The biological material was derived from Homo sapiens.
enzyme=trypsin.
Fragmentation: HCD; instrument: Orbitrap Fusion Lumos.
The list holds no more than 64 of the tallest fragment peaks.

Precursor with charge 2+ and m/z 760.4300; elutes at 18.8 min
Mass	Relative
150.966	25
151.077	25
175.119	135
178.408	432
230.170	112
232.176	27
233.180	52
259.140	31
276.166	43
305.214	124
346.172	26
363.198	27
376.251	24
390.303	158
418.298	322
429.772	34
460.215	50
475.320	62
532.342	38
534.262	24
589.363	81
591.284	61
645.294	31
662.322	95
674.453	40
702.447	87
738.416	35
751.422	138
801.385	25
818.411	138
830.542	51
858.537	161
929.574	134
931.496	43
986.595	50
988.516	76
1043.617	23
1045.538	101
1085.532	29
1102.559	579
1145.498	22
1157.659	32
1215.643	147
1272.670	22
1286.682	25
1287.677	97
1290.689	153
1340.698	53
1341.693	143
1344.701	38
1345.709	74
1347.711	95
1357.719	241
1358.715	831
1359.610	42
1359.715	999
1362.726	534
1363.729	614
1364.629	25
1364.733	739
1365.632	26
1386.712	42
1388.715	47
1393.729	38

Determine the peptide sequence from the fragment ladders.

Precursor (2+) at m/z 760.4300: neutral mass 1518.845 Da.

Starting from water plus a proton (19.018), the y series reads from the C-terminus:
y1 175.119: +156.101 = R
y2 276.166: +101.047 = T
y3 363.198: +87.032 = S
y5 534.262: +171.064 = a gap that could be G + N
y6 591.284: +57.022 = G
y7 662.322: +71.038 = A
y(n) 818.411: +156.089 = a gap that could be R, or G + V
y(n) 931.496: +113.085 = L/I
y(n) 988.516: +57.020 = G
y(n) 1045.538: +57.022 = G
y(n) 1102.559: +57.021 = G
From the last y ion to the intact peptide (MH+): 417.29 = L/I with the terminal +304.21

b ladder, read from the N-terminal end, beginning with a proton (1.007):
b1 418.298: +417.291 = L/I with the terminal +304.21
b2 475.320: +57.022 = G
b3 532.342: +57.022 = G
b4 589.363: +57.021 = G
b5 702.447: +113.084 = L/I
b(n) 858.537: +156.090 = a gap that could be R, or G + V
b(n) 929.574: +71.037 = A
b(n) 986.595: +57.021 = G
b(n) 1043.617: +57.022 = G
b(n) 1157.659: +114.042 = N
Step from the final b ion to the whole peptide (MH+ - H2O): 344.18 = a stretch of undetermined residues

That gives [TMTpro]-LGGGL[156.090 Da]AGGNSTR; these steps do not settle the rest. L is written for L/I.

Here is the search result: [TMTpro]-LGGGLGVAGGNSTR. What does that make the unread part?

GV accounts for the 156.090 gap (calc. 156.090).
Calculated mass 1518.844 Da; observed 1518.845 Da.

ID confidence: near certain
Fragment annotation: 175.119 is y1 | 276.166 is y2 | 363.198 is y3 | 534.262 is y5 | 591.284 is y6 | 662.322 is y7 | 818.411 is y9 | 931.496 is y10 | 988.516 is y11 | 1045.538 is y12 | 1102.559 is y13 | 418.298 is b1 | 475.320 is b2 | 532.342 is b3 | 589.363 is b4 | 702.447 is b5 | 858.537 is b7 | 929.574 is b8 | 986.595 is b9 | 1043.617 is b10 | 1157.659 is b11 | 259.140 is y2-17 | 346.172 is y3-17 | 460.215 is y4-17 | 645.294 is y7-17 | 801.385 is y9-17 | 1085.532 is y13-17 | 390.303 is a1 | 674.453 is a5 | 830.542 is a7 | 751.422 is precursor-18(2+) | 305.214 is tag ion